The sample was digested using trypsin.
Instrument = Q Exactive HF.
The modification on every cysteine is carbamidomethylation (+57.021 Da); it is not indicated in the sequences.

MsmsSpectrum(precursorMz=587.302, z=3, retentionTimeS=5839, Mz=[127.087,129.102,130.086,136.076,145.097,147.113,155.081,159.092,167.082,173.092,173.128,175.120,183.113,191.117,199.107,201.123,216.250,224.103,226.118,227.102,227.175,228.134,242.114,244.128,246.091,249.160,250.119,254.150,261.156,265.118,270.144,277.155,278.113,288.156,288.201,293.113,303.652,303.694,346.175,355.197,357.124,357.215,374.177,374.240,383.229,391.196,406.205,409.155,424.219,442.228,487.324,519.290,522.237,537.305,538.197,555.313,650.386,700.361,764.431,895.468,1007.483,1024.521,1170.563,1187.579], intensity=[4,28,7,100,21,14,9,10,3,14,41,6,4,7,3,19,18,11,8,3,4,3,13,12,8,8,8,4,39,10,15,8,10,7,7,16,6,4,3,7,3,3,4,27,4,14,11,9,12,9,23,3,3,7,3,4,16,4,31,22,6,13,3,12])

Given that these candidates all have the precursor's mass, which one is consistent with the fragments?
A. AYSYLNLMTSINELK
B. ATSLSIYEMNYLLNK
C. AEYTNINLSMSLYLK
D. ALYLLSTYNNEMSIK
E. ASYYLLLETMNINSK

Candidate B, ATSLSIYEMNYLLNK. Ion types: b and y; matched: 1 for A, 10 for B, 1 for C, 1 for D and 2 for E.

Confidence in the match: 99%
Peak annotations:
imm. Y	136.076
int(SL-CO)	173.128
y2	261.156
y6	764.431
y1-H2O	129.102
y3	374.240
y4	487.324
y7	895.468
a2	145.097
int(SL)	201.123
y5	650.386
int(YE)	293.113
int(SLS-H2O)	270.144
b2	173.092
int(NYL)	391.196
y1	147.113
y8	1024.521
b3-H2O	242.114
y2-NH3	244.128
y9	1187.579
int(NY)	278.113
int(YE-CO)	265.118
b5-H2O	442.228
b2-H2O	155.081
int(MNY)	409.155
int(IY-CO)	249.160
int(MN)	246.091
int(IY)	277.155
int(NY-CO)	250.119
b4-H2O	355.197
int(SLS)	288.156
y1-NH3	130.086
y8-NH3	1007.483
int(SL-H2O)	183.113
b6-H2O	555.313
int(LL)	227.175
y3-NH3	357.215
int(MNYL)	522.237
int(LN)	228.134
int(YEMN)	538.197